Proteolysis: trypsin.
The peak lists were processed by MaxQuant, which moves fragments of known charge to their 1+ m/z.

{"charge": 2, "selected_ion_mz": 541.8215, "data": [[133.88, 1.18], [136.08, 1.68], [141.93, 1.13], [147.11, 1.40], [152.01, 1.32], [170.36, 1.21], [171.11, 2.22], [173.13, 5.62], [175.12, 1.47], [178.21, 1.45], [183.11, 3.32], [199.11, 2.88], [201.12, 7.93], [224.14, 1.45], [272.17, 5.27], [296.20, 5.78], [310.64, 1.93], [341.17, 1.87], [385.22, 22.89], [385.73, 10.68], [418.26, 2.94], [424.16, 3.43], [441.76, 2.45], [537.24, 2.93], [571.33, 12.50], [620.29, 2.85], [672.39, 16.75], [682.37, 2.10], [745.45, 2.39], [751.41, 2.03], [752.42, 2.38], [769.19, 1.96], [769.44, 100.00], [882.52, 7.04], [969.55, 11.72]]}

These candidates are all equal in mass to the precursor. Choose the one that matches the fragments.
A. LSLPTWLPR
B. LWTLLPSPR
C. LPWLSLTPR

A - LSLPTWLPR.

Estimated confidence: confident
Peak assignments:
mz,ion
175.12,y1 +R
272.17,y2 +P
571.33,y4 +WL
672.39,y5 +T
769.44,y6 +P
385.22,y6^2
882.52,y7 +L
441.76,y7^2
969.55,y8 +S
201.12,b2 +LS
752.42,y6-NH3
183.11,b2-H2O
296.20,b3-H2O
173.13,a2
171.11,internal PT-CO
199.11,internal PT